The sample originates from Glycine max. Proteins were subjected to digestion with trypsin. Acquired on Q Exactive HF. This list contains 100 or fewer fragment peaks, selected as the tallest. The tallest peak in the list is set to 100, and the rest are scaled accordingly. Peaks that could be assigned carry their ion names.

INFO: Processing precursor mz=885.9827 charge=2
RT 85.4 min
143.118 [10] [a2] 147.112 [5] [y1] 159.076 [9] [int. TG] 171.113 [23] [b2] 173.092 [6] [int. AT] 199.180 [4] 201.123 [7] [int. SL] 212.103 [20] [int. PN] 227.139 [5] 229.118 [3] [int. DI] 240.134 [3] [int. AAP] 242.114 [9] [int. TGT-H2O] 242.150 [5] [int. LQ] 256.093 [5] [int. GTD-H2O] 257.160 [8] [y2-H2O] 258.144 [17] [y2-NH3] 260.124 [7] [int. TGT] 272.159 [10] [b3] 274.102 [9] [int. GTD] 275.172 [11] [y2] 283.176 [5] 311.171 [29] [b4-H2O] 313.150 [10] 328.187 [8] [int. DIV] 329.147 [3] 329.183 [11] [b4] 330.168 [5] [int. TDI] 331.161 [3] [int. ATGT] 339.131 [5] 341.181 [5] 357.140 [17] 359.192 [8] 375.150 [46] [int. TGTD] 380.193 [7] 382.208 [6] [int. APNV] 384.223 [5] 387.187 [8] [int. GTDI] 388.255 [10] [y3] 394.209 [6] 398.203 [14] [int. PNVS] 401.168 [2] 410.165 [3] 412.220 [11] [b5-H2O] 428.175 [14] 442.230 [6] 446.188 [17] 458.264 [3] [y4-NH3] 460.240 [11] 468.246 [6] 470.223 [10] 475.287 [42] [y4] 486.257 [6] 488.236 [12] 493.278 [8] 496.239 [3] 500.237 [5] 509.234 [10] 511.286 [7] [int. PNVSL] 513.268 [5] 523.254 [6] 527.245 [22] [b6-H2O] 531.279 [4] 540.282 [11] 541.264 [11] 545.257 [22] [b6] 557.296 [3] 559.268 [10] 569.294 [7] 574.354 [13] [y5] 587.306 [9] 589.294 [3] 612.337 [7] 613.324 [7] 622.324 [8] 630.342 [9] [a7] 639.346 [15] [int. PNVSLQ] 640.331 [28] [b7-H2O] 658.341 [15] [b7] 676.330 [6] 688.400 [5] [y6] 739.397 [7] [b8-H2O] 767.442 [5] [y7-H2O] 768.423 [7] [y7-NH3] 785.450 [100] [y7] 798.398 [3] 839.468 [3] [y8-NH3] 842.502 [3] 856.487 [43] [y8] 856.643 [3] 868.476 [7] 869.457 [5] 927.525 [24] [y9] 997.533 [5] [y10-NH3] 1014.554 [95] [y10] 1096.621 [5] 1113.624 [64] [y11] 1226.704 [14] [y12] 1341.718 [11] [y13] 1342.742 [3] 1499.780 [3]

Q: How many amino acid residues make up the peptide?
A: 18 residues long.

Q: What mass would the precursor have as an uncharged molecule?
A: Multiplying (m/z − 1.00728) by 2 gives a neutral mass of 1769.951 Da.

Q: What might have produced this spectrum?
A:
1) VATGTDIVSAAPNVSLQK: 99%

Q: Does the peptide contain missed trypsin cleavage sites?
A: Missed sites: 0.